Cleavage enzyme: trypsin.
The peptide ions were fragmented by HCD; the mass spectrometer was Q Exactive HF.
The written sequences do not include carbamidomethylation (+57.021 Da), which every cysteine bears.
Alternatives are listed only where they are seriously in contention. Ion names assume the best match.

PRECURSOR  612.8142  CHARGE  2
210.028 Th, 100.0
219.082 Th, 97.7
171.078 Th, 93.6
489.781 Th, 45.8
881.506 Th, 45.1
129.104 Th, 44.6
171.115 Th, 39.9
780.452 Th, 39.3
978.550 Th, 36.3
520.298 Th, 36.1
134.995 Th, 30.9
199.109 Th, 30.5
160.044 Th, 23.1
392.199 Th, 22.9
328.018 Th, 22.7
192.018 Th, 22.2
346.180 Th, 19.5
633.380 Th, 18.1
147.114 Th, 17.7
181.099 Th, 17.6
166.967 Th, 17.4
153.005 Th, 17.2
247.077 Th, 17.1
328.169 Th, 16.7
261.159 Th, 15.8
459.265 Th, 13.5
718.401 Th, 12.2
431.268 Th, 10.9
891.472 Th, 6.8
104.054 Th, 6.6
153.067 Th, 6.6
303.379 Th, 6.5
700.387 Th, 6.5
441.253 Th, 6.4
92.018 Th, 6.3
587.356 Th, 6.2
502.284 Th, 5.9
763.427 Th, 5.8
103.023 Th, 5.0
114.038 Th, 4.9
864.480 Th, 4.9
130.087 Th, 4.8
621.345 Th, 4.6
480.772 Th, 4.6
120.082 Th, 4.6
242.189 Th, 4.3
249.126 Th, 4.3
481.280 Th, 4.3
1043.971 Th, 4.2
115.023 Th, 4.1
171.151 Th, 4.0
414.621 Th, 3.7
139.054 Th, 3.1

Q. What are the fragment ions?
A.
y1: 147.114
y2: 261.159
y3: 392.199
y4: 520.298
y5: 633.380
y6: 780.452
y7: 881.506
y7(2+): 441.253
y8: 978.550
y8(2+): 489.781
b2: 247.077
y1-H2O: 129.104
y1-NH3: 130.087
y4-H2O: 502.284
y6-NH3: 763.427
y7-NH3: 864.480
y8-H2O(2+): 480.772
a2: 219.082
PT-CO internal: 171.115
PT-H2O internal: 181.099
PT internal: 199.109
IK internal: 242.189
TF internal: 249.126
PTF-H2O internal: 328.169
PTF internal: 346.180
PTFI internal: 459.265
PTFIKM internal: 718.401
imm. M: 104.054
imm. F: 120.082

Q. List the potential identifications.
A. DMPTFIKMNK (very likely)

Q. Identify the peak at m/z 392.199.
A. The signal at m/z 392.199 corresponds to y3, namely the last 3 residues (MNK), charge 1+.

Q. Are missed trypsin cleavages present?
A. 1 missed: after K7.

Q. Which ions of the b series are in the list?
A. b2.